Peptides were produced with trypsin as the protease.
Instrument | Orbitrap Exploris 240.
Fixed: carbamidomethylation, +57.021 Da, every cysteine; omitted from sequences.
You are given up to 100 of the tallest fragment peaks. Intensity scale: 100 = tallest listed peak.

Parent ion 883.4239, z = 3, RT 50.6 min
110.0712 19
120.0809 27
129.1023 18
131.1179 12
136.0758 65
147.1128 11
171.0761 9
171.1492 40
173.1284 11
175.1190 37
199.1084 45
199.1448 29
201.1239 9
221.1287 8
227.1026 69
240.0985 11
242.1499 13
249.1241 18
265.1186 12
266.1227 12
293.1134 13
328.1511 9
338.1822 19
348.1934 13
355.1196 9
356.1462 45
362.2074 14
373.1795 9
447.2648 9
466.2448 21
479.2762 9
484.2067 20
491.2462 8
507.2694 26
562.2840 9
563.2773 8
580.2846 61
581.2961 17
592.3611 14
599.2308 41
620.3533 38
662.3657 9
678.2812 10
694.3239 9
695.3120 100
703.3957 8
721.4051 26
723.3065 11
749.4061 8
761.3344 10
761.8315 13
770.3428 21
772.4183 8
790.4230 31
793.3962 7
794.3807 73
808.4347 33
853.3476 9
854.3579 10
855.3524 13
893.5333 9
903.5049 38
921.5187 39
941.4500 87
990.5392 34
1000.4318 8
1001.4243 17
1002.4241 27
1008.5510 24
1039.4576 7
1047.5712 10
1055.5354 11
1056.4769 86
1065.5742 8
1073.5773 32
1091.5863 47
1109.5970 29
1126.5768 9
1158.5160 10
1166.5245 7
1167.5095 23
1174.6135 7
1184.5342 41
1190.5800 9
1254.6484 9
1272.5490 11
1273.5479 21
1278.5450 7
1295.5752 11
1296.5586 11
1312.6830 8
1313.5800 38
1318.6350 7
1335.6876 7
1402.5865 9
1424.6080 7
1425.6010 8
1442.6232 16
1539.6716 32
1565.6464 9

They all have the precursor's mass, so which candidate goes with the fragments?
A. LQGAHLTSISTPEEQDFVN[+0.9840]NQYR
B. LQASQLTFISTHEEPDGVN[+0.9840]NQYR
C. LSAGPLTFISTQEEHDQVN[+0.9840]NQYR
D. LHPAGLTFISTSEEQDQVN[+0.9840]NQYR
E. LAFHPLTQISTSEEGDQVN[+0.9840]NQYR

Answer A: LQGAHLTSISTPEEQDFVN[+0.9840]NQYR.

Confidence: 95%
Peak identities: 695.3120 = y5, 941.4500 = y7, 1056.4769 = y8, 794.3807 = y6, 227.1026 = PE internal, 136.0758 = imm(Y), 580.2846 = y4, 1091.5863 = b11-H2O, 199.1084 = TP internal, 356.1462 = PEE internal, 1184.5342 = y9, 599.2308 = PEEQD internal, 921.5187 = b9, 1313.5800 = y10, 620.3533 = b6, 903.5049 = b9-H2O, 175.1190 = y1, 990.5392 = b10-H2O, 808.4347 = b8, 1539.6716 = y12, 790.4230 = b8-H2O, 1109.5970 = b11, 120.0809 = imm(F), 507.2694 = b5, 721.4051 = b7, 1008.5510 = b10, 1167.5095 = y9-NH3, 466.2448 = y3, 770.3428 = y12²⁺, 484.2067 = PEEQ internal, 338.1822 = y2, 110.0712 = imm(H), 1442.6232 = y11, 592.3611 = a6, 242.1499 = b2, 761.8315 = y12-NH3²⁺, 1295.5752 = y10-H2O, 173.1284 = SI-CO internal, 1296.5586 = y10-NH3, 678.2812 = y5-NH3, 761.3344 = y12-H2O²⁺, 479.2762 = a5, 201.1239 = SI internal, 328.1511 = TPE internal, 1425.6010 = y11-NH3, 703.3957 = b7-H2O, 1166.5245 = y9-H2O, 1335.6876 = b13, 1039.4576 = y8-NH3, 1424.6080 = y11-H2O